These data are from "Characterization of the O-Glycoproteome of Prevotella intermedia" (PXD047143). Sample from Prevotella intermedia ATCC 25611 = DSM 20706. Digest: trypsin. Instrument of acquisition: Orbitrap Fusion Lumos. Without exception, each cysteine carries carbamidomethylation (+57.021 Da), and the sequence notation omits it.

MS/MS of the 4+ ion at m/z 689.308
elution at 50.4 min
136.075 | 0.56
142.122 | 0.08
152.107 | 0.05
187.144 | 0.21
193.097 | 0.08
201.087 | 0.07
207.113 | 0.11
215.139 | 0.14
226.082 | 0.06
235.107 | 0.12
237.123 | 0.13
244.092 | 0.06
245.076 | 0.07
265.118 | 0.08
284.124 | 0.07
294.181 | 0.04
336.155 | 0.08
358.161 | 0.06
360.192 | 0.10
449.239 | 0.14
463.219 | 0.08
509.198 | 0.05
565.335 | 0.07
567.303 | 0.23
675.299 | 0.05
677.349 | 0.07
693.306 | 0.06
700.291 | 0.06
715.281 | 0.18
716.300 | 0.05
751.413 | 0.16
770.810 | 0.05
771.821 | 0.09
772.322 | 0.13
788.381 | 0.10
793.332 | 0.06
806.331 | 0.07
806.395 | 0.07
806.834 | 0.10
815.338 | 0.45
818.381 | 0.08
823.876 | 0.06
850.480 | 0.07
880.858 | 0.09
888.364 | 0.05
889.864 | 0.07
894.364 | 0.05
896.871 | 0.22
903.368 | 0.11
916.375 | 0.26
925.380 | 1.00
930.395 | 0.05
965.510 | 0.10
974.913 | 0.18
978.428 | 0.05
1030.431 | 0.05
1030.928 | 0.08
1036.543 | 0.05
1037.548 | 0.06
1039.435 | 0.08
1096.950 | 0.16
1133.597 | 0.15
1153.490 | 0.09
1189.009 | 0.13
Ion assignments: imm Y (136.075) | a2 (187.144) | y2-H2O (201.087) | int YA-CO (207.113) | b2 (215.139) | int YA (235.107) | int TY-CO (237.123) | int DE (245.076) | int TY (265.118) | int TYA (336.155) | int LDE (358.161) | b3-H2O (360.192) | b4 (449.239) | int YALD (463.219) | b6 (677.349) | y6 (700.291) | y12 2+ (715.281) | y13 2+ (771.821) | y13 2+ iso1 (772.322) | b7-H2O (788.381) | y14-H2O 2+ (806.331) | b7 (806.395) | y14-H2O 2+ iso1 (806.834) | y14 2+ (815.338) | y15-NH3 2+ (888.364) | y15 2+ (896.871) | y16-H2O 2+ (916.375) | y16 2+ (925.380) | y17 2+ (974.913) | y18-H2O 2+ (1030.431) | y18-NH3 2+ (1030.928) | y18 2+ (1039.435) | y19 2+ (1096.950) | y20 2+ (1153.490) | y21 2+ (1189.009)
Proposed sequence: LTYALDEVGYSIAQTYEVNHTEEA + a calcium ion in place of two protons (+37.947 Da) (site open) (high)
Neutral mass: 2753.203 Da